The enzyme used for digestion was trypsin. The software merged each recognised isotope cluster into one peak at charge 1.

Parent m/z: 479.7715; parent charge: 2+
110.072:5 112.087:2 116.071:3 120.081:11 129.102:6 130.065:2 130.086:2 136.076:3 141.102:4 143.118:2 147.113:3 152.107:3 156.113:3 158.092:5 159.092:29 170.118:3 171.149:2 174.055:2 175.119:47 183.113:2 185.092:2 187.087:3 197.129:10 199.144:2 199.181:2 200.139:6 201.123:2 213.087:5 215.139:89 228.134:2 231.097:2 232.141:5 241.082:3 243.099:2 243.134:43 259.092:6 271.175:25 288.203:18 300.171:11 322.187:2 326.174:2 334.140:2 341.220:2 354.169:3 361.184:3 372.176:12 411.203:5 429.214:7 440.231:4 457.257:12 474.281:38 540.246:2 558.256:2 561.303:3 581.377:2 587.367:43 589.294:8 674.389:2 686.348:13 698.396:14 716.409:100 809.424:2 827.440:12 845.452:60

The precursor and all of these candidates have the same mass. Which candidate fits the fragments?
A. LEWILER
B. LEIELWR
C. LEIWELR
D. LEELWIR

D, sequence LEELWIR.

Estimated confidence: 0.99
Ions assigned:
ion	m/z
y1	175.12
y2	288.20
y3	474.28
y4	587.37
y5	716.41
y6	845.45
b2	243.13
b3	372.18
y1-NH3	158.09
y2-NH3	271.18
y3-NH3	457.26
y5-H2O	698.40
y6-H2O	827.44
b3-H2O	354.17
a2	215.14
EE-CO internal	231.10
EE-H2O internal	241.08
EE internal	259.09
LW internal	300.17
ELW-H2O internal	411.20
ELW internal	429.21
EELW internal	558.26
imm. R-NH3	112.09
imm. W	159.09